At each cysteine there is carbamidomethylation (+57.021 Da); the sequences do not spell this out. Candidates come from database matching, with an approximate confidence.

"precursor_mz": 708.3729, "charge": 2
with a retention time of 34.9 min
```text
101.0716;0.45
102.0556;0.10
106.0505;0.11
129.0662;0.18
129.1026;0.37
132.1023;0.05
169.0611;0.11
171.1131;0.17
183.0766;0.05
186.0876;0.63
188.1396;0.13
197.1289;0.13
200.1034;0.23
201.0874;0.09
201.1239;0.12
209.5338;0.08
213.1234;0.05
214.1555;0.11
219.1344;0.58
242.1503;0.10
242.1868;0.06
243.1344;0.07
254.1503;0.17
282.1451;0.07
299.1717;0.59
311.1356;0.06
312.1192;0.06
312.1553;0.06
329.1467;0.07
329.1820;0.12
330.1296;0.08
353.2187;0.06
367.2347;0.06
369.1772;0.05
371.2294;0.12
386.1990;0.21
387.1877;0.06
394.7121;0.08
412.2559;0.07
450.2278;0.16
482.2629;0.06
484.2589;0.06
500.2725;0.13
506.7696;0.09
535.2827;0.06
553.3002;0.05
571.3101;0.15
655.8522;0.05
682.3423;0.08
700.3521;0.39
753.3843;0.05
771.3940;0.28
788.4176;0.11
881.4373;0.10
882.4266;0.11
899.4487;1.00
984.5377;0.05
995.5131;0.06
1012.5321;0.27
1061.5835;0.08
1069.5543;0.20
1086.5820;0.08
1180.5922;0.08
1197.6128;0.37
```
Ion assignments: {"106.05": "y(1) +S", "219.13": "y(2) +L", "242.19": "b(2) +KL", "371.23": "b(3) +E", "500.27": "b(4) +E", "571.31": "b(5) +A", "700.35": "b(6) +E", "771.39": "b(7) +A", "386.20": "b(7)^2", "899.45": "b(8) +Q", "450.23": "b(8)^2", "1012.53": "b(9) +L", "506.77": "b(9)^2", "1069.55": "b(10) +G", "535.28": "b(10)^2", "1197.61": "b(11) +Q", "655.85": "b(12)^2 +L", "201.12": "y(2)-18", "329.18": "y(3)-18", "387.19": "y(4)-17", "353.22": "b(3)-18", "482.26": "b(4)-18", "553.30": "b(5)-18", "682.34": "b(6)-18", "753.38": "b(7)-18", "881.44": "b(8)-18", "882.43": "b(8)-17", "995.51": "b(9)-17", "1180.59": "b(11)-17", "984.54": "a(9)", "171.11": "LG internal", "183.08": "EA-18 internal", "186.09": "GQ internal", "200.10": "AQ internal", "201.09": "EA internal", "214.16": "QL-28 internal", "242.15": "QL internal", "243.13": "LE internal", "299.17": "QLG internal", "311.14": "EAQ-18 internal", "312.12": "EEA-18 internal", "329.15": "EAQ internal", "330.13": "EEA internal", "412.26": "LGQL internal", "101.07": "Q immonium", "102.06": "E immonium"}
Match: KLEEAEAQLGQLS
Estimated confidence: near certain, 99%
Modified residues: none
Chemical formula: C60H102N16O23
Precursor mass error: +0.6 ppm
Explained intensity: 81%
Measured neutral mass: 1414.731 Da
Stretches of unproven order: K1-L2

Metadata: The biological source of the sample is Macrostomum lignano. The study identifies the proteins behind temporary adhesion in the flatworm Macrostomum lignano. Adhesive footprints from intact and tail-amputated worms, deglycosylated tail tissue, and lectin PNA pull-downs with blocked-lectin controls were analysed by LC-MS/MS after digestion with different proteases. Cleavage enzyme: Lys-N. Instrument: Q Exactive; fragmentation: HCD.